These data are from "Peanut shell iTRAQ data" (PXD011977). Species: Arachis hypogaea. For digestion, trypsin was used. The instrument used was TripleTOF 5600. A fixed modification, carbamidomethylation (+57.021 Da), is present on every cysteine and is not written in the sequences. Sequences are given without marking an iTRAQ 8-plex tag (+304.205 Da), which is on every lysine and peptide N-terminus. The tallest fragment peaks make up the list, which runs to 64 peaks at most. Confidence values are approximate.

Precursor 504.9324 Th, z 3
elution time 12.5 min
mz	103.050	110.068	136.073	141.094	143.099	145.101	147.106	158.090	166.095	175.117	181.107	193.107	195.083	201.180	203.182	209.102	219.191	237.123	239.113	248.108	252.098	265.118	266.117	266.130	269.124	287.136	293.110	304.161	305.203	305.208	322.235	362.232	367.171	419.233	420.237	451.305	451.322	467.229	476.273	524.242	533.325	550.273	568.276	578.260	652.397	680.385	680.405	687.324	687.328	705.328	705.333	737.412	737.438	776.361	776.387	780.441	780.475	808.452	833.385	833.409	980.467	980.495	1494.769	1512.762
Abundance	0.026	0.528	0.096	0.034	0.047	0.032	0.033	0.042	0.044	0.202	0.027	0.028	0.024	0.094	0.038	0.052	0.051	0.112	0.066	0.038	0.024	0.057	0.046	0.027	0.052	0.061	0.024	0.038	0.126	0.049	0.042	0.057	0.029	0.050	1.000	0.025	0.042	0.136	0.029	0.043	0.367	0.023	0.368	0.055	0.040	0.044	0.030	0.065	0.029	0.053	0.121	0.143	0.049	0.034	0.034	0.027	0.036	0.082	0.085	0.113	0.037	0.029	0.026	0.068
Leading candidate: DLFGAHTYER
Posterior probability: 0.99
Chemical formula: C61[13C]7H101N18[15N]O20
Error: +5.2 ppm
Bonds covered: 9 of 9
Measured neutral mass: 1511.775 Da
Stretches of unproven order: none
Peaks accounted for: y1 = 175.12, y2 = 304.16, y3 = 467.23, y4 = 568.28, y5 = 705.33, y6 = 776.36, y7 = 833.39, y8 = 980.47, b1 = 420.24, b2 = 533.33, b3 = 680.39, b4 = 737.41, b5 = 808.45, y1-NH3 = 158.09, y2-NH3 = 287.14, y4-H2O = 550.27, y5-H2O = 687.32, a3 = 652.40, int AH-CO = 181.11, int AH = 209.10, int TY-CO = 237.12, int HT = 239.11, int TY = 265.12, int GAHT = 367.17, imm Y = 136.07